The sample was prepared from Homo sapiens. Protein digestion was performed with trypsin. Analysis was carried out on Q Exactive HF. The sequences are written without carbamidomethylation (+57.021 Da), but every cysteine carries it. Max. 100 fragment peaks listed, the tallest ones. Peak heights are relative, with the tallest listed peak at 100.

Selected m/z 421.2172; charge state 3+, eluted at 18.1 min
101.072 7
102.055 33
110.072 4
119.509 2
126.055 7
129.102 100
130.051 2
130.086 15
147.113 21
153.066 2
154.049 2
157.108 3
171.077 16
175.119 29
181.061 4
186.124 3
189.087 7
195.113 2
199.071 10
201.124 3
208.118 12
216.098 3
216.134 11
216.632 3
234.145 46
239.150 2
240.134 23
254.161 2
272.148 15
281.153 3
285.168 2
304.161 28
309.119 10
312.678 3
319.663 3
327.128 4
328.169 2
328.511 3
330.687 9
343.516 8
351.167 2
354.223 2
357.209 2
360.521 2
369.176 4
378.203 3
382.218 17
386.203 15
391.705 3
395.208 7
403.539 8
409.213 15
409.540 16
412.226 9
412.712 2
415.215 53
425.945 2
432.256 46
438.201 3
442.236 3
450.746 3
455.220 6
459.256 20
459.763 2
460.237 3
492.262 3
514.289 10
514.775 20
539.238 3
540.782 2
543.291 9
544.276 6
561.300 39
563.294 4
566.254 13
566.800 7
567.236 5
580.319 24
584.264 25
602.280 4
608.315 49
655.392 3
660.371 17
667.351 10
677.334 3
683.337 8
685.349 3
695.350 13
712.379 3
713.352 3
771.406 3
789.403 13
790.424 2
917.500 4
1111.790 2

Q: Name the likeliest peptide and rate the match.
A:
  ESQKEVEKER (prob. 99%)

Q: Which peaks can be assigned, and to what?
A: 101.07 = imm(Q), 102.06 = a(1), 157.11 = y(1)-H2O, 175.12 = y(1), 189.09 = a(2), 199.07 = b(2)-H2O, 208.12 = y(3)-NH3 2+, 216.10 = int SQ, 216.63 = y(3) 2+, 272.15 = y(4)-H2O 2+, 281.15 = y(4) 2+, 304.16 = y(2), 327.13 = b(3)-H2O, 330.69 = y(5) 2+, 378.20 = y(9) 3+, 386.20 = y(6)-H2O 2+, 395.21 = y(6) 2+, 415.22 = p-H2O 3+, 432.26 = y(3), 450.75 = y(7)-NH3 2+, 455.22 = b(4)-H2O, 459.26 = y(7) 2+, 514.78 = y(8)-NH3 2+, 543.29 = y(4)-H2O, 561.30 = y(4), 566.80 = y(9) 2+, 584.26 = b(5)-H2O, 602.28 = b(5), 660.37 = y(5), 683.34 = b(6)-H2O, 771.41 = y(6)-H2O, 789.40 = y(6), 917.50 = y(7)